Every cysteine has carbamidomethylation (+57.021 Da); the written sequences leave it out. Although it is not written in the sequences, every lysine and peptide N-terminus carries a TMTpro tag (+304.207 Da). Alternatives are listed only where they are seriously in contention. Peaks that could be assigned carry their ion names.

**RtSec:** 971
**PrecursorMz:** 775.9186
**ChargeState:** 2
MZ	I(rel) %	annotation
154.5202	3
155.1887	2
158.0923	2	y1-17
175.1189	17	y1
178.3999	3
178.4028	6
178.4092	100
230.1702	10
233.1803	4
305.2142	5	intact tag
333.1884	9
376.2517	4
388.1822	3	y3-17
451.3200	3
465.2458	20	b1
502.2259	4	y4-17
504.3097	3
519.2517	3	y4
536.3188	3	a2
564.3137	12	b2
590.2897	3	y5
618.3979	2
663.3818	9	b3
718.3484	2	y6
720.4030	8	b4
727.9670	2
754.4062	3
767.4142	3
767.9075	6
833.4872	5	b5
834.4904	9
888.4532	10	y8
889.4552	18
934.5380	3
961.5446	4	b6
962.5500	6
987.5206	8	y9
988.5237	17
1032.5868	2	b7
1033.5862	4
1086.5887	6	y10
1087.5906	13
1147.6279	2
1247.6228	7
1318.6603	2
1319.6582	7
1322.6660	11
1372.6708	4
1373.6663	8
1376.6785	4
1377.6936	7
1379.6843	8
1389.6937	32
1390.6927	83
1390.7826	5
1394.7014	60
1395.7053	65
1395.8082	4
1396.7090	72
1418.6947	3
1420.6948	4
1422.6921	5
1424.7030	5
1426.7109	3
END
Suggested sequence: CVVGIQANTER (prob. 99%)
Mods: only the fixed ones | Explained intensity: 17% | Bonds covered: 8 of 10 | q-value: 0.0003 | Source protein: Fumarate hydratase, mitochondrial (FH, P07954) | Location: 434-444 | Taxon: Homo sapiens | Observed mass: 1549.823 Da | Cleavage: one end was not made by the enzyme | Residues the ladder does not order: N8-E10

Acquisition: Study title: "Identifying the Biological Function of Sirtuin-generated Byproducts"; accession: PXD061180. The origin of the sample is Homo sapiens. Recorded for this sample: strain: HCT116; material: cell lysate; extract: soluble fraction after 48-58 °C heat gradient; multiplexed treatments: water control, O-acetyl-ADP-ribose, ADP-ribose, nicotinamide, NAD, AMP (1 mM each). Proteins were digested with trypsin. Instrument: Orbitrap Fusion Lumos (fragmentation by HCD).